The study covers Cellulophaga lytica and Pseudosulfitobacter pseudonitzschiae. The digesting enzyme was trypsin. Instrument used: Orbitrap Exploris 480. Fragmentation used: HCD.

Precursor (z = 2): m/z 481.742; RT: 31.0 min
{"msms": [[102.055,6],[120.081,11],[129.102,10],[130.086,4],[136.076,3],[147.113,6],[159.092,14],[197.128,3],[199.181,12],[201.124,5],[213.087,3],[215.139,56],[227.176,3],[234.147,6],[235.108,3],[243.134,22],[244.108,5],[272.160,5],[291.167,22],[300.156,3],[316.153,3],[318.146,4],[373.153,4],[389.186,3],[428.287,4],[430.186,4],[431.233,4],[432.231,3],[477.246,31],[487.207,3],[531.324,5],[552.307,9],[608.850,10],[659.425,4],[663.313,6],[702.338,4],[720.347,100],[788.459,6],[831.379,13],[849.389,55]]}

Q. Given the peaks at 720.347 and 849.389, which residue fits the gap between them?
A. The match is glutamate (E): gap 129.042, residue mass 129.043.

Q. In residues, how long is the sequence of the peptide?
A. Residues: 8.

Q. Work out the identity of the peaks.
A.
- 147.113: y1
- 234.147: y2
- 291.167: y3
- 477.246: y4
- 720.347: y6
- 849.389: y7
- 243.134: b2
- 300.156: b3
- 129.102: y1-H2O
- 130.086: y1-NH3
- 702.338: y6-H2O
- 831.379: y7-H2O
- 215.139: a2
- 272.160: a3
- 244.108: int(GW)
- 373.153: int(EGW)
- 430.186: int(GWW)
- 487.207: int(GWWG)
- 102.055: imm(E)
- 159.092: imm(W)

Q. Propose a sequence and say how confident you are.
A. LEGWWGSK, probability 99%